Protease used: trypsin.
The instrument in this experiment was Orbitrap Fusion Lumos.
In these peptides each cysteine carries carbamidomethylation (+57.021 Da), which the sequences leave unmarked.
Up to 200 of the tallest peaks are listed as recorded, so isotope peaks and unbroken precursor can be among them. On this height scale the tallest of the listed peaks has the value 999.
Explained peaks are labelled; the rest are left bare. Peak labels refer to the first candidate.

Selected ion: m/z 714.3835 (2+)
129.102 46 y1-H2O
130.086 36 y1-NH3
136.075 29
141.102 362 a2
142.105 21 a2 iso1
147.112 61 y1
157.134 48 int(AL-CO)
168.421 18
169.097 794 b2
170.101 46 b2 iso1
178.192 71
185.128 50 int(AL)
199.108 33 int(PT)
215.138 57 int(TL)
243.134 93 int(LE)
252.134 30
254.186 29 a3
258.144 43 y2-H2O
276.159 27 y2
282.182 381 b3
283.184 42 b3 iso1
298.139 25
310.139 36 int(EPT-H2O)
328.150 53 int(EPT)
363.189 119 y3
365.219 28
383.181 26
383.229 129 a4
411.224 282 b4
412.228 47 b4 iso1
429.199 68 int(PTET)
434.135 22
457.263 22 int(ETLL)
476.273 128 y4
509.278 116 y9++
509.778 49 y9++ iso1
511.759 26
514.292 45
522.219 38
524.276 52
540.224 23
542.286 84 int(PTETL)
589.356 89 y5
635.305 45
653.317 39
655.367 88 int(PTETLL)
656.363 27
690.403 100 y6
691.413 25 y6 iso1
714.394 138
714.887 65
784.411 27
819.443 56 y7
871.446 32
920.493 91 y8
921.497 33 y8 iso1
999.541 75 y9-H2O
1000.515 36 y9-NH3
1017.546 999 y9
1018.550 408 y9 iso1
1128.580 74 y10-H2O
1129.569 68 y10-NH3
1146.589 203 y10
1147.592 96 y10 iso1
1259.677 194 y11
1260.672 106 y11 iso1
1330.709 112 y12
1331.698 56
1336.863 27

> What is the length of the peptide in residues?
It has 13 residues.

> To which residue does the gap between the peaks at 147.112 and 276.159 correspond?
A residue mass of 129.043, that of glutamate (E), matches the observed gap of 129.047.

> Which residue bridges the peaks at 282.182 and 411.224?
The match is glutamate (E): gap 129.042, residue mass 129.043.

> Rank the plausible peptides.
PALEPTETLLSEK (very strong)